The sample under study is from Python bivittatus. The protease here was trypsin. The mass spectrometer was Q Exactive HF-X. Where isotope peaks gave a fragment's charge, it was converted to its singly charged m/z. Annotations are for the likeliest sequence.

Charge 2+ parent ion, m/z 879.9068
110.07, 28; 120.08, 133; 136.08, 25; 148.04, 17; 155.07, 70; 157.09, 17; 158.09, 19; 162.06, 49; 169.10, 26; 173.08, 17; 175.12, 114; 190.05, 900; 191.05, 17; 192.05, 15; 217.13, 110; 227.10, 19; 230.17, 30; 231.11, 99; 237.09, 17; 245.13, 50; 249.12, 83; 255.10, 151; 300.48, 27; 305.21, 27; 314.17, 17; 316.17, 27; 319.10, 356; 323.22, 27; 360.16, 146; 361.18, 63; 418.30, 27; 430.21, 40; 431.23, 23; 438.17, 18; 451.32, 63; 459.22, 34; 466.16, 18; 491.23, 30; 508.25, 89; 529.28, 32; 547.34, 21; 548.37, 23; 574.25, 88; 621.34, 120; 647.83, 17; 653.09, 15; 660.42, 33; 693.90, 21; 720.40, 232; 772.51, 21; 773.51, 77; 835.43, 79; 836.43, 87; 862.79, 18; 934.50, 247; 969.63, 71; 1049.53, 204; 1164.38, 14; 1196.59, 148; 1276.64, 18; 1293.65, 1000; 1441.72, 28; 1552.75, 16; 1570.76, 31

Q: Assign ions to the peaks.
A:
m/z 175.12: y1 +R
m/z 361.18: y3 +GE
m/z 508.25: y4 +F
m/z 621.34: y5 +L
m/z 720.40: y6 +V
m/z 835.43: y7 +D
m/z 934.50: y8 +V
m/z 1049.53: y9 +D
m/z 1196.59: y10 +F
m/z 1293.65: y11 +P
m/z 190.05: b1 +(ac)-M(ox)
m/z 319.10: b2 +E
m/z 466.16: b3 +F
m/z 158.09: y1-NH3
m/z 491.23: y4-NH3
m/z 255.10: b2-CH4SO
m/z 162.06: a1
m/z 438.17: a3
m/z 217.13: internal-FP-CO
m/z 245.13: internal-FP
m/z 314.17: internal-VDV
m/z 360.16: internal-PFD
m/z 459.22: internal-PFDV
m/z 574.25: internal-PFDVD
m/z 120.08: immonium F

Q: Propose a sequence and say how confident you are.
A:
1) (ac)-M(ox)EFPFDVDVLFGER (99%)

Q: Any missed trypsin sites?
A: Zero missed sites.

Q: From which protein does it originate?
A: Alpha-tubulin N-acetyltransferase 1 (LOC103064160, A0A9F2WEI2), residues 1 to 14.

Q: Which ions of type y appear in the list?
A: y1, y3, y4, y5, y6, y7, y8, y9, y10 and y11.